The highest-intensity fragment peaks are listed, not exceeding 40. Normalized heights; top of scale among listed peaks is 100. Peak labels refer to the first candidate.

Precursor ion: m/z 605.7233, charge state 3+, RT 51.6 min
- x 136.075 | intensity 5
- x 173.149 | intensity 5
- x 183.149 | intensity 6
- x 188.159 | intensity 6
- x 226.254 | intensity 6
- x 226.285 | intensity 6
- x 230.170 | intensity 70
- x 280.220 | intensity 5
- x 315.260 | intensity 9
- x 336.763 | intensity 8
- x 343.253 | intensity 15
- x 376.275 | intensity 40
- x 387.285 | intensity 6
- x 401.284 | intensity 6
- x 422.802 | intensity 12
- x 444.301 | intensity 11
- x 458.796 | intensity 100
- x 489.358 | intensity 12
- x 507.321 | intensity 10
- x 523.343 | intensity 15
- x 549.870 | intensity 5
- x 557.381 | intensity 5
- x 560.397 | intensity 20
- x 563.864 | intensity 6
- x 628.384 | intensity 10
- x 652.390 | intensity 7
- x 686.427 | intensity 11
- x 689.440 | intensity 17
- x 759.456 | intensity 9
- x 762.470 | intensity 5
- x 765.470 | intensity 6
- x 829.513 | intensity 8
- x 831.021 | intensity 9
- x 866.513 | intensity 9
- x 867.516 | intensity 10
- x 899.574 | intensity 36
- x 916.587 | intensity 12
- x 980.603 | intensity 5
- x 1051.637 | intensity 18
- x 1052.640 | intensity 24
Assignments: {"y1": 376.275, "y2": 489.358, "y3": 560.397, "y4": 689.440, "y6": 899.574, "b3^2": 401.284, "b4": 916.587, "b4^2": 458.796, "b5^2": 507.321, "b6^2": 563.864, "b7^2": 628.384, "intact tag": 230.170}
Top candidate: [TMT6plex]-K[TMT6plex]LTDPLEALK[TMT6plex] (0.98)
Modifications: a TMT 6/10/11-plex tag on the N-terminus, a TMT 6/10/11-plex tag on K1 and a TMT 6/10/11-plex tag on K10 | Chemical formula: C75[13C]12H150N15[15N]3O22 | Mass error: -0.3 ppm | Share of listed intensity explained: 58% | Observed mass: 1814.148 Da | Order taken from the database: K1-T3

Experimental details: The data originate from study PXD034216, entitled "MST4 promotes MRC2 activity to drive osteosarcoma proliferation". Origin (species): Homo sapiens. The study examines how the kinase MST4 drives osteosarcoma cell proliferation. SaOS-2 osteosarcoma cells overexpressing MST4 were compared with empty-vector control cells (three dish replicates each) by TMT-labelled quantitative proteomics, with follow-up PRM validation and siRNA knockdown of candidate proteins. Conditions of this sample: strain: SaOS-2; material: osteosarcoma cells; tmt mix: MST4 overexpression and empty vector control, three replicates each. The enzyme used for digestion was trypsin. Measured on Orbitrap Fusion (HCD).